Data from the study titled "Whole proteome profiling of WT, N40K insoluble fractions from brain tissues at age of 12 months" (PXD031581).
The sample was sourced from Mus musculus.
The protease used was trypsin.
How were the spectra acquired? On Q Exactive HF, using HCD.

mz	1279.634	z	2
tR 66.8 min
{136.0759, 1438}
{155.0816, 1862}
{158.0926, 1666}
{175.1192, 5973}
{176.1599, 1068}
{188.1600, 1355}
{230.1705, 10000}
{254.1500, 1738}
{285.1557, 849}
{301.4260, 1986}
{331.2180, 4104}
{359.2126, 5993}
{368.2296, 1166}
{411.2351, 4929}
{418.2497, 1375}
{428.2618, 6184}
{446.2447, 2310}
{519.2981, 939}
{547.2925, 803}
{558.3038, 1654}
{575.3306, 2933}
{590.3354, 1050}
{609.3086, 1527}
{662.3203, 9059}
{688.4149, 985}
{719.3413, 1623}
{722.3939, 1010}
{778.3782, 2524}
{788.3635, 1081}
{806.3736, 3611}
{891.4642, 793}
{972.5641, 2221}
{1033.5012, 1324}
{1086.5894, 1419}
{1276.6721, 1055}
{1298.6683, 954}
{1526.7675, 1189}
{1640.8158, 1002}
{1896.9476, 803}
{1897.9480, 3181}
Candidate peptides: {"[TMT6plex]-ESTDGSINSYSSEGNLIFPGVR": "99%"}
Modifications: a TMT 6/10/11-plex tag on the N-terminus
Formula: C107[13C]4H173N28[15N]O40
Share of listed intensity explained: 81%
Cleavages seen: 12 of 21
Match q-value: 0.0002
Protein match: Regulating synaptic membrane exocytosis protein 1 (Rims1, Q99NE5)
Organism: Mus musculus
Neutral mass: 2557.253 Da
Order not fixed by the main ion series: I7-N8, S9-E13, G14-L16, P19-V21
Labelled peaks: imm. Y 136.0759, PG internal 155.0816, y1-NH3 158.0926, y1 175.1192, tag ion 230.1705, PGV internal 254.1500, GNL internal 285.1557, a1 331.2180, b1 359.2126, y4-NH3 411.2351, a2 418.2497, y4 428.2618, b2 446.2447, a3 519.2981, b3 547.2925, y5-NH3 558.3038, y5 575.3306, b4 662.3203, y6 688.4149, b5 719.3413, a6 778.3782, b6-H2O 788.3635, b6 806.3736, y9 972.5641, b8 1033.5012, y18 1896.9476